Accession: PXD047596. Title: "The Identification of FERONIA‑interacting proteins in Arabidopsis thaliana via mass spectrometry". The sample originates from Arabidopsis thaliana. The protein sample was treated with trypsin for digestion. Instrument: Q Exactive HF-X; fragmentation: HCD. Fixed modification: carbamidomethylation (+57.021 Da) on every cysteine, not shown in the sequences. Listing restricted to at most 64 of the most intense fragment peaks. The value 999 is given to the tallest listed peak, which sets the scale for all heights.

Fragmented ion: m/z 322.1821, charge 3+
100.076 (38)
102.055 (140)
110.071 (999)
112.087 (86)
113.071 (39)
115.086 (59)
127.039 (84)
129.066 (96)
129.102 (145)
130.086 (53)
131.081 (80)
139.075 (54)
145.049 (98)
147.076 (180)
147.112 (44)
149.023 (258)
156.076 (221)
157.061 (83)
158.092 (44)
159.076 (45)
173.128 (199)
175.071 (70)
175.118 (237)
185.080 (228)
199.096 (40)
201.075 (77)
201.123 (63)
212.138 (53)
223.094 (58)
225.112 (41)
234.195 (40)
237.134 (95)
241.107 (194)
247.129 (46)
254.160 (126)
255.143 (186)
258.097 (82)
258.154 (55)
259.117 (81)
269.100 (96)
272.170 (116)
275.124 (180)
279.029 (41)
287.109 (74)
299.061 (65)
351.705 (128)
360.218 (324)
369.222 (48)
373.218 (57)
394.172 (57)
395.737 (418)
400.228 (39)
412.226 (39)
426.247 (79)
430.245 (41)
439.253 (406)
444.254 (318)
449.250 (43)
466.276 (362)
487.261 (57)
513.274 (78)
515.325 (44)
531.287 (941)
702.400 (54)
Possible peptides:
#1 SSAPRPPPR, probability 0.99
Mods: none
Chemical formula: C41H69N15O12
Monoisotopic mass: 963.5250 Da
Mass error: -0.6 ppm
Intensity explained: 34%
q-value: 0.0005
Neutral mass: 963.524 Da
Residues the ladder does not order: P4-R5
Explained peaks:
| m/z | ion |
|---|---|
| 112.09 | Imm-R-NH3 |
| 147.08 | a2 |
| 157.06 | b2-H2O |
| 158.09 | y1-NH3 |
| 175.07 | b2 |
| 175.12 | y1 |
| 254.16 | y2-H2O |
| 255.14 | y2-NH3 |
| 272.17 | y2 |
| 351.71 | y6-NH3^2+ |
| 360.22 | y6^2+ |
| 369.22 | y3 |
| 395.74 | y7^2+ |
| 412.23 | int SAPR |
| 430.25 | y8-H2O^2+ |
| 439.25 | y8^2+ |
| 449.25 | y4-NH3 |
| 466.28 | y4 |
| 702.40 | y6-NH3 |